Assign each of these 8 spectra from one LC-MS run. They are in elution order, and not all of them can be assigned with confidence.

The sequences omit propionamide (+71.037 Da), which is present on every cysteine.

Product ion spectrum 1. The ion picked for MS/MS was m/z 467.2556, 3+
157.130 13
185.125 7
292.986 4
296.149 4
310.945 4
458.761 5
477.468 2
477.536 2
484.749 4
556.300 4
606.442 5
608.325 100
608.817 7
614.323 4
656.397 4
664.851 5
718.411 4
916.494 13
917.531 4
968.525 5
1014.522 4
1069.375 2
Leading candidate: ALGQNPTNKEVTK (probable)
Modifications: none
Formula: C59H102N18O21
Intensity explained: 72%
Cleavages seen: 4 of 12
Precursor neutral mass: 1398.745 Da
Explained peaks:
a2: 157.130
b2: 185.125
y8 2+: 458.761
y11 2+: 608.325
y12 2+: 664.851
y6: 718.411
y8: 916.494

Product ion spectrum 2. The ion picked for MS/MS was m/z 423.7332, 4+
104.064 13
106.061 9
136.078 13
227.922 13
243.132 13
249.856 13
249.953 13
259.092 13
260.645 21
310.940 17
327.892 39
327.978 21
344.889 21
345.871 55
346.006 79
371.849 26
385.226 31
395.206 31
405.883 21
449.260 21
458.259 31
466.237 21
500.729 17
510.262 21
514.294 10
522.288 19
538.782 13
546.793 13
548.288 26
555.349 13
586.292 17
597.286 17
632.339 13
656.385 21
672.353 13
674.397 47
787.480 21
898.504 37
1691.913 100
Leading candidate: GKQAYTQQIEELKR (probable)
Modifications: none
Formula: C73H122N22O24
Intensity explained: 39%
Cleavages seen: 6 of 13
Precursor neutral mass: 1690.904 Da
Explained peaks:
immonium Y: 136.078
b4: 385.226
y7-H2O 2+: 449.260
y7 2+: 458.259
y8 2+: 522.288
b5: 548.288
y5-H2O: 656.385
y5: 674.397
y6: 787.480
y7-NH3: 898.504
prec: 1691.913

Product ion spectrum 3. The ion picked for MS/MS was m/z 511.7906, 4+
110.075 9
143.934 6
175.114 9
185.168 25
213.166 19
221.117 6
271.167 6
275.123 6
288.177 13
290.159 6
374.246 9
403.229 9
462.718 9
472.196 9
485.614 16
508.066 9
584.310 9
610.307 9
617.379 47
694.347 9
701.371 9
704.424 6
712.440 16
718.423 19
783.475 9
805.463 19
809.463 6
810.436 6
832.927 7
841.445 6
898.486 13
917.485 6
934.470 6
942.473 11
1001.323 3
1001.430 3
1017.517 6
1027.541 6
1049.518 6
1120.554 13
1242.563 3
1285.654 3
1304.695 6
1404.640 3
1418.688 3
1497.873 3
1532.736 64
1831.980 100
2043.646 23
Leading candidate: IVATGKGILAADESTGSVAKR (probable)
Modifications: none
Formula: C87H154N26O30
Intensity explained: 41%
Cleavages seen: 8 of 20
Precursor neutral mass: 2043.133 Da
Explained peaks:
a2: 185.168
y3: 374.246
y8 2+: 403.229
y6: 617.379
y7: 718.423
y8: 805.463
y9-NH3: 917.485
y10: 1049.518
y11: 1120.554
y13: 1304.695
y19: 1831.980

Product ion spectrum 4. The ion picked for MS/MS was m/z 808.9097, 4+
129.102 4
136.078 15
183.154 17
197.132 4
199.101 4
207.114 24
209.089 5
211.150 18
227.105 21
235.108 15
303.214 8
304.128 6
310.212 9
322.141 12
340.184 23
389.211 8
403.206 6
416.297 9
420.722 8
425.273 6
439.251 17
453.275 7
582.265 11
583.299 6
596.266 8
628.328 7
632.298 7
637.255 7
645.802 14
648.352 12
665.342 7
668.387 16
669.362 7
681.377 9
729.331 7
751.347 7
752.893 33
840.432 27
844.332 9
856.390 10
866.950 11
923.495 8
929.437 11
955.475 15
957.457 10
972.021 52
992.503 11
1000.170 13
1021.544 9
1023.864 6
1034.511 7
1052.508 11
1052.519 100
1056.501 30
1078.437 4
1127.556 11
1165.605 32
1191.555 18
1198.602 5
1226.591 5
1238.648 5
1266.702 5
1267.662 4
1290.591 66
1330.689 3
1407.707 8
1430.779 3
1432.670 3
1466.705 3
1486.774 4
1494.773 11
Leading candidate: YASICQM[Oxidation]HGIVPIVEPEILPDGDHDLKR (confident)
Modifications: oxidation on M7
Formula: C142H226N38O44S2
Intensity explained: 55%
Cleavages seen: 17 of 27
Precursor neutral mass: 3231.610 Da
Explained peaks:
immonium Y: 136.078
a2: 207.114
EP internal: 227.105
b2: 235.108
y2: 303.214
b3-H2O: 304.128
IVP internal: 310.212
b3: 322.141
y10 3+: 389.211
y3: 416.297
y7 2+: 420.722
PEIL internal: 453.275
y10 2+: 583.299
b10 2+: 596.266
b11 2+: 645.802
y17 3+: 648.352
y5: 668.387
y18 3+: 681.377
y13 2+: 752.893
y7: 840.432
y15 2+: 866.950
y16 2+: 923.495
y8: 955.475
y17 2+: 972.021
y26 3+: 1000.170
y18 2+: 1021.544
y27 3+: 1023.864
b18 2+: 1034.511
y9: 1052.508
b9: 1078.437
y10: 1165.605
b11: 1290.591
y12: 1407.707
y13-H2O: 1486.774

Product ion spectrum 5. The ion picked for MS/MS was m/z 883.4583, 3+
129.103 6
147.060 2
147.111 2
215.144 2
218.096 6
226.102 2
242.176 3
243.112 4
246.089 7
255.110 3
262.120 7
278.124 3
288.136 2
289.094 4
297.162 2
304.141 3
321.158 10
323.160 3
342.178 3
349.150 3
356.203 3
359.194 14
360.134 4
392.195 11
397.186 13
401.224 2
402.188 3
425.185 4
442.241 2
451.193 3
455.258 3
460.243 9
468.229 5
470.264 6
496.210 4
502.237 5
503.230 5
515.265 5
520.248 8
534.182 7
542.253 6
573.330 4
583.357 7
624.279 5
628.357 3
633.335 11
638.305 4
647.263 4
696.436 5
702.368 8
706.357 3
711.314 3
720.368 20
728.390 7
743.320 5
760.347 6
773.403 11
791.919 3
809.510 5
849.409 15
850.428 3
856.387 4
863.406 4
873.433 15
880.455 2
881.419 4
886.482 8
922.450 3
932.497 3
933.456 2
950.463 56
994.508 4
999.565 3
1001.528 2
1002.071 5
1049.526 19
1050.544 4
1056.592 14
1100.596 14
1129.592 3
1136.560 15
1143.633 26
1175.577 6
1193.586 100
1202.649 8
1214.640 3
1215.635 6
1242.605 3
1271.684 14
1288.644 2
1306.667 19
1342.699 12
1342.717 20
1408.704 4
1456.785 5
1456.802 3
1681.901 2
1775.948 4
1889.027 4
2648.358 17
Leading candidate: ACNCLLLKVNQIGSVTESIQACK (possible); alternatively ACNCLLLKVNQIGSVTESLQACK (possible)
The I/L forms fit the peaks equally well.
Precursor neutral mass: 2647.353 Da
Explained peaks (first sequence):
y1-H2O: 129.103
y1: 147.111
a2: 218.096
b2: 246.089
CL internal: 288.136
CN internal: 289.094
y2: 321.158
VNQ internal: 342.178
b3: 360.134
y3: 392.195
CLL internal: 401.224
VNQI internal: 455.258
y4-NH3: 503.230
NCLL internal: 515.265
y4: 520.248
b4: 534.182
y5: 633.335
b5: 647.263
y6-H2O: 702.368
y6: 720.368
b12 2+: 728.390
b6-NH3: 743.320
b6: 760.347
b14-NH3 2+: 791.919
y7: 849.409
b7: 873.433
y8: 950.463
b8: 1001.528
y9: 1049.526
b9: 1100.596
y10: 1136.560
y11-H2O: 1175.577
y11: 1193.586
b10: 1214.640
b22-H2O 2+: 1242.605
y12-H2O: 1288.644
y12: 1306.667
b11: 1342.699
b15-NH3: 1681.901
y16: 1775.948
y17: 1889.027
prec: 2648.358

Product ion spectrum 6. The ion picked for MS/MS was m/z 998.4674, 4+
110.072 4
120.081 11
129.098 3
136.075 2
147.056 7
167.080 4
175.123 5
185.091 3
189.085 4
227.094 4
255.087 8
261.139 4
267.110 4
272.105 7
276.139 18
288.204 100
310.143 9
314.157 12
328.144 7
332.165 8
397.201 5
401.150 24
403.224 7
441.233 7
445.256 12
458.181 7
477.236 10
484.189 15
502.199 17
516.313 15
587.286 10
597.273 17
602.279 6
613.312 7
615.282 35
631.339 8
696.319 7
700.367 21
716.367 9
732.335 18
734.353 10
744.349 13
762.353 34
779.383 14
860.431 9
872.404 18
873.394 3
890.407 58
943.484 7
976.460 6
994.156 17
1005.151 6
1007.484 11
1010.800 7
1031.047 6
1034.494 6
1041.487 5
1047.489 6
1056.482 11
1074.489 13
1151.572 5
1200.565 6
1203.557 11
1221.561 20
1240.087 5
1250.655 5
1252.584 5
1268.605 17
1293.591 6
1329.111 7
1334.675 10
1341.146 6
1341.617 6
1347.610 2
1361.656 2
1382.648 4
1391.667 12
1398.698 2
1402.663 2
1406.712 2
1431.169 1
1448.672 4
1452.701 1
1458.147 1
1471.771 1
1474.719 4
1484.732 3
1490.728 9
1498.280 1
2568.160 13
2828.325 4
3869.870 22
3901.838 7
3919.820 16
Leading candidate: CPETLFQPSFIGM[Oxidation]ESAGIHETAYNSIM[Oxidation]KCDIDIR (likely); alternatively PCETLFQPSFIGM[Oxidation]ESAGIHETAYNSIM[Oxidation]KCDIDIR (unlikely)
Two adjacent residues could be the other way round.
Precursor neutral mass: 3989.840 Da
Explained peaks (first sequence):
immonium H: 110.072
immonium F: 120.081
immonium Y: 136.075
a1: 147.056
PS-H2O internal: 167.080
PS internal: 185.091
HE internal: 267.110
b2: 272.105
M[Oxidation]K internal: 276.139
y2: 288.204
b3: 401.150
y3: 403.224
PETL internal: 441.233
b4-H2O: 484.189
b4: 502.199
y4: 516.313
a5: 587.286
b5-H2O: 597.273
b5: 615.282
y5: 631.339
PETLFQ internal: 716.367
a6: 734.353
b6-H2O: 744.349
b6: 762.353
y12 2+: 779.383
b7-H2O: 872.404
b7-NH3: 873.394
b7: 890.407
y27 3+: 1034.494
b9-H2O: 1056.482
b9: 1074.489
b10-H2O: 1203.557
b10: 1221.561
y23 2+: 1329.111
b24-NH3 2+: 1347.610
b12: 1391.667

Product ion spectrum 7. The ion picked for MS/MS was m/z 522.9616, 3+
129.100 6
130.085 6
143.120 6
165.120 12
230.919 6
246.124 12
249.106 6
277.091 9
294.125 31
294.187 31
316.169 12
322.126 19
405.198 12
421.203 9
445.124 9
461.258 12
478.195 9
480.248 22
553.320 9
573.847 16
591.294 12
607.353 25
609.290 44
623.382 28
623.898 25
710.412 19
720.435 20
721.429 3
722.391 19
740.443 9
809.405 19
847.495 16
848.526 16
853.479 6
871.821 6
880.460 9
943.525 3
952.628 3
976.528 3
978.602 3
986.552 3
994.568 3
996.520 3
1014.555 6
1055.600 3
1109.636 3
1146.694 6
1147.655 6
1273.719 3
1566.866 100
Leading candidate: FCVGLQKIEAIFK (confident)
Modifications: only the fixed ones
Formula: C74H119N17O18S
Intensity explained: 34%
Cleavages seen: 8 of 12
Precursor neutral mass: 1565.863 Da
Explained peaks:
y1-NH3: 130.085
a2: 294.125
y2: 294.187
b2: 322.126
y10 2+: 573.847
b5: 591.294
y5: 607.353
y11 2+: 623.382
y12 2+: 710.412
y6: 720.435
y7: 848.526
b8-NH3: 943.525
y10: 1146.694
b11: 1273.719

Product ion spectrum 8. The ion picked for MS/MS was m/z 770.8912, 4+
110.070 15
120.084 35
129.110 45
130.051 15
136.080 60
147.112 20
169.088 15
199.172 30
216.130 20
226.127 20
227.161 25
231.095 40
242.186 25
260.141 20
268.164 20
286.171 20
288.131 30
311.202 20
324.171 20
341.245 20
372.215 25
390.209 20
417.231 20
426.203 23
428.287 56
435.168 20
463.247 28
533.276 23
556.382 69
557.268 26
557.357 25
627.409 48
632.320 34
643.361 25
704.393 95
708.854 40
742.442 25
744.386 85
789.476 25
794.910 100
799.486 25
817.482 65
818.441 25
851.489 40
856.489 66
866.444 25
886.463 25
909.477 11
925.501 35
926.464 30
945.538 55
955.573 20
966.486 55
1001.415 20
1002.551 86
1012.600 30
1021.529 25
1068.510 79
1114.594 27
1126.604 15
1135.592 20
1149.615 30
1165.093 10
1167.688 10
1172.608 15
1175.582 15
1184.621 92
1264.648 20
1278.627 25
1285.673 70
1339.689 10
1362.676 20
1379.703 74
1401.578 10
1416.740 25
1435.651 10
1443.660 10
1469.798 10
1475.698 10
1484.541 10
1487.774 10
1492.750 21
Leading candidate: SKIVEFLQGFDDITAMTGDGVNDAPALKK (probable)
Modifications: none
Formula: C136H218N34O45S
Intensity explained: 55%
Cleavages seen: 20 of 28
Precursor neutral mass: 3079.536 Da
Explained peaks:
y1: 147.112
b2: 216.130
KI internal: 242.186
y8 3+: 286.171
b3-H2O: 311.202
b4: 428.287
y5: 556.382
y6: 627.409
b6: 704.393
y14 2+: 708.854
y7: 742.442
y15 2+: 744.386
y16 2+: 794.910
b7-H2O: 799.486
b7: 817.482
y8: 856.489
b8: 945.538
y9: 955.573
y19 2+: 966.486
b9: 1002.551
y21 2+: 1068.510
b10: 1149.615
y12: 1184.621
b11: 1264.648
y13: 1285.673
b12-NH3: 1362.676
b12: 1379.703
y14: 1416.740
y15: 1487.774
b13: 1492.750

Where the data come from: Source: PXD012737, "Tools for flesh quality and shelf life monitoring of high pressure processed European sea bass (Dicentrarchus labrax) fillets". The sample is from Dicentrarchus labrax. Experimental condition: run type: pooled QC. Protein digestion was performed with trypsin. Run on TripleTOF 5600.